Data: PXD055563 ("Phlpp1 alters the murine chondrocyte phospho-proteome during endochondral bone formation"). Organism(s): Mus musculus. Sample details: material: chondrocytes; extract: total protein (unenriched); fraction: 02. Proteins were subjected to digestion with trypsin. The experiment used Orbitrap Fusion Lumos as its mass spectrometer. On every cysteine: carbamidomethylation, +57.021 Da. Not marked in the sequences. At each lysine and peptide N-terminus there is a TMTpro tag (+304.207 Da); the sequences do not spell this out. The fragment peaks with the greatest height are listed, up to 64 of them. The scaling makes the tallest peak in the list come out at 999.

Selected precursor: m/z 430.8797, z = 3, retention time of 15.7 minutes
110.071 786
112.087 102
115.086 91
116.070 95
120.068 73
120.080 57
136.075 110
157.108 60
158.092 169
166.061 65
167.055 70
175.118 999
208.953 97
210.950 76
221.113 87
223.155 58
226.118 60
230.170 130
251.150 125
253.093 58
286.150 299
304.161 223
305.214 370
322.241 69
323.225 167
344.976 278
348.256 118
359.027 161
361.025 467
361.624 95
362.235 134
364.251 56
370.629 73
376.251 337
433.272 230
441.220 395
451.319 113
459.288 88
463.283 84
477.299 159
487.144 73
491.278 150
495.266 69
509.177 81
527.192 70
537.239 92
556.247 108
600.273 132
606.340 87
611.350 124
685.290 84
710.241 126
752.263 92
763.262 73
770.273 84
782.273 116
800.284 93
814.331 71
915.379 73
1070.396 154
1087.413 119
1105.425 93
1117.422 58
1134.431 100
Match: ATEEDHER
Conf.: secure
Modified residues: only the fixed ones | Monoisotopic mass: 1289.6172 Da | Mass error: +0.0 ppm | Bonds covered: 7 of 7 | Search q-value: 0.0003 | Protein: ELKS/Rab6-interacting/CAST family member 1 (Erc1, Q99MI1) | Protein positions: 325-332 | Observed mass: 1289.617 Da
Fragment annotation: Imm-H 110.07, Imm-R-NH3 112.09, y1-H2O 157.11, y1-NH3 158.09, y1 175.12, y3^2 221.11, internal DH 253.09, y2-H2O 286.15, y2 304.16, intact tag 305.21, a1 348.26, b1 376.25, y3 441.22, b2-H2O 459.29, b2 477.30, y4 556.25, b3 606.34, y5 685.29, y6 814.33, y7 915.38